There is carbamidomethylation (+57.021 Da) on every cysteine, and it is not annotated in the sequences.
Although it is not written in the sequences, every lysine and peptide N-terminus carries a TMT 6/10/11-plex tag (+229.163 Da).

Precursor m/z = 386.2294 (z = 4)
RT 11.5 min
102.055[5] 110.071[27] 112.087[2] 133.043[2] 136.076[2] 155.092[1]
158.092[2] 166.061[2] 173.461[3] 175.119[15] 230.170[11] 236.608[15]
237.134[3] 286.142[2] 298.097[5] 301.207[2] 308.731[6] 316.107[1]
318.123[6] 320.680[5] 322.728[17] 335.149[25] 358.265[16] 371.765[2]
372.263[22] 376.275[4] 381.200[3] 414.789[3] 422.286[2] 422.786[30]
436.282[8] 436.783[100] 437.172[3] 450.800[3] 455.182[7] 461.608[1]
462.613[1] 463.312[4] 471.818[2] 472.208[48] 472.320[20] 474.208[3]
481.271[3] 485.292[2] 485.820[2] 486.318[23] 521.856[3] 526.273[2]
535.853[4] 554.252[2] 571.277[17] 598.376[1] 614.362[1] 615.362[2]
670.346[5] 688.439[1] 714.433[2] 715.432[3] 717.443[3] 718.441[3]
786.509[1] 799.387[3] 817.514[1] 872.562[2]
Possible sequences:
  GKVEVVHCR	almost certain, 99%
Molecular formula: C61[13C]8H118N18[15N]2O17S
Calculated mass: 1540.8914 Da
Share of listed intensity explained: 70%
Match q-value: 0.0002
Protein: Cilia- and flagella-associated protein 61 (CFAP61, Q8NHU2)
Protein positions: 9-17
Organism: Homo sapiens
Measured neutral mass: 1540.888 Da
Peak identities:
102.055[5][imm(E)] 110.071[27][imm(H)] 112.087[2][imm(R-NH3)] 133.043[2][imm(C(cam))] 136.076[2][unknown] 155.092[1][unknown]
158.092[2][y1-NH3] 166.061[2][unknown] 173.461[3][unknown] 175.119[15][y1] 230.170[11][intact tag] 236.608[15][y3 2+]
237.134[3][int. VH] 286.142[2][y4 2+] 298.097[5][int. HC] 301.207[2][unknown] 308.731[6][unknown] 316.107[1][unknown]
318.123[6][y2-NH3] 320.680[5][unknown] 322.728[17][b2 2+] 335.149[25][y2] 358.265[16][unknown] 371.765[2][unknown]
372.263[22][b3 2+] 376.275[4][unknown] 381.200[3][unknown] 414.789[3][unknown] 422.286[2][unknown] 422.786[30][unknown]
436.282[8][unknown] 436.783[100][b4 2+] 437.172[3][unknown] 450.800[3][unknown] 455.182[7][y3-NH3] 461.608[1][unknown]
462.613[1][unknown] 463.312[4][unknown] 471.818[2][unknown] 472.208[48][y3] 472.320[20][unknown] 474.208[3][unknown]
481.271[3][unknown] 485.292[2][unknown] 485.820[2][unknown] 486.318[23][b5 2+] 521.856[3][unknown] 526.273[2][unknown]
535.853[4][b6 2+] 554.252[2][y4-NH3] 571.277[17][y4] 598.376[1][unknown] 614.362[1][unknown] 615.362[2][unknown]
670.346[5][y5] 688.439[1][unknown] 714.433[2][unknown] 715.432[3][unknown] 717.443[3][unknown] 718.441[3][unknown]
786.509[1][unknown] 799.387[3][y6] 817.514[1][unknown] 872.562[2][b4]

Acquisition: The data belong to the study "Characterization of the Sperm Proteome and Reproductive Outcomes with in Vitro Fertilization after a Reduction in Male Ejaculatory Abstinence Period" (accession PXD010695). Sample source (organism): Homo sapiens. Enzyme: trypsin. Fragment spectra were generated by HCD and measured on Orbitrap Fusion.